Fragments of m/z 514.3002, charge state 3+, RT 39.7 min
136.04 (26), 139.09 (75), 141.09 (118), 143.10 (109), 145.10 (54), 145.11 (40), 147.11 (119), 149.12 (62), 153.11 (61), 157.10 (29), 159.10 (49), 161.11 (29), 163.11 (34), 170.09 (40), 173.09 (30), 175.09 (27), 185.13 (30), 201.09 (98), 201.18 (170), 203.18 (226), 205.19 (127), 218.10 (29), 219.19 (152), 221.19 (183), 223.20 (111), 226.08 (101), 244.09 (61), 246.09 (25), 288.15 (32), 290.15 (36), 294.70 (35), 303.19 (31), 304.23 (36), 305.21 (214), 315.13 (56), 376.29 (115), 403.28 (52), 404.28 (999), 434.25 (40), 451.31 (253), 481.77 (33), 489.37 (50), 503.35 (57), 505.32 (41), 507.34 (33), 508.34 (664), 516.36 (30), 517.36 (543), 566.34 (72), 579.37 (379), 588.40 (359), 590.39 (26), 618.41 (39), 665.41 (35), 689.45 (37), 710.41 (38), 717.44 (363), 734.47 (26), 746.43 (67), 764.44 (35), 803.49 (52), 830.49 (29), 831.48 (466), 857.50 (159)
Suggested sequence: [+304.2054]-VIAENMAGK[+304.2054]
Reliability: 0.99
Modifications: an iTRAQ 8-plex tag on the N-terminus and an iTRAQ 8-plex tag on K9
Formula: C53[13C]14H117N17[15N]2O19S
Monoisotopic mass: 1539.8904 Da
Precursor mass error: -7.6 ppm
Share of listed intensity explained: 61%
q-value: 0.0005
Precursor neutral mass: 1539.879 Da
What each peak is: 404.28 = b1, 508.34 = y2, 517.36 = b2, 831.48 = b5, 579.37 = y3, 717.44 = b4, 588.40 = b3, 451.31 = y1, 376.29 = a1, 226.08 = int. EN-H2O, 201.09 = int. AE, 244.09 = int. EN, 315.13 = int. AEN, 803.49 = a5, 489.37 = a2, 710.41 = y4, 689.45 = a4, 173.09 = int. AE-CO, 218.10 = int. NM-CO, 246.09 = int. NM

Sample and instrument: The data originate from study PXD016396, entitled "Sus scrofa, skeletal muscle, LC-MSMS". Species of origin: Sus scrofa domesticus. Enzyme used for proteolysis: trypsin. Fragment spectra were generated by HCD and measured on Orbitrap Fusion.